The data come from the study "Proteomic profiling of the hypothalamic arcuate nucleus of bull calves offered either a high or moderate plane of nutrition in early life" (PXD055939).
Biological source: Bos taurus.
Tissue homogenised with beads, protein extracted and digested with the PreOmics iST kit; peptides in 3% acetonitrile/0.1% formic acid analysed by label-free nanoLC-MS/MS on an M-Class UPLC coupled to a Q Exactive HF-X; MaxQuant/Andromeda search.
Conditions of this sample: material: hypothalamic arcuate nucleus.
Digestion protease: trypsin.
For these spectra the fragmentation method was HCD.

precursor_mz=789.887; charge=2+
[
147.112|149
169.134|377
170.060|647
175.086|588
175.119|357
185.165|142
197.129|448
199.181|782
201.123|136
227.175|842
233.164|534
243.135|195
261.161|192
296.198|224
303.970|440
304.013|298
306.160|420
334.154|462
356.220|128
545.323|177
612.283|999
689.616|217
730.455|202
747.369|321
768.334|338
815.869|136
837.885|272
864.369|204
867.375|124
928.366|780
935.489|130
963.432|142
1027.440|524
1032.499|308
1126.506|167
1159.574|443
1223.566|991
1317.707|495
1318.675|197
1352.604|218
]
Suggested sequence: LLEPVVC[+57.0215]M[+15.9949]SDMLR
Posterior probability: 55%
Not ruled out: LLEPVVC[+57.0215]MSDM[+15.9949]LR (45%)
Neutral mass: 1577.759 Da
Fragment assignments (first sequence): 169.134 = int(PV-28), 175.119 = y1, 197.129 = int(PV), 199.181 = a2, 227.175 = b2, 243.135 = int(LE), 296.198 = int(PVV), 356.220 = b3, 612.283 = y10^2+, 768.334 = y6, 864.369 = y7-64, 928.366 = y7, 1027.440 = y8, 1126.506 = y9, 1223.566 = y10, 1352.604 = y11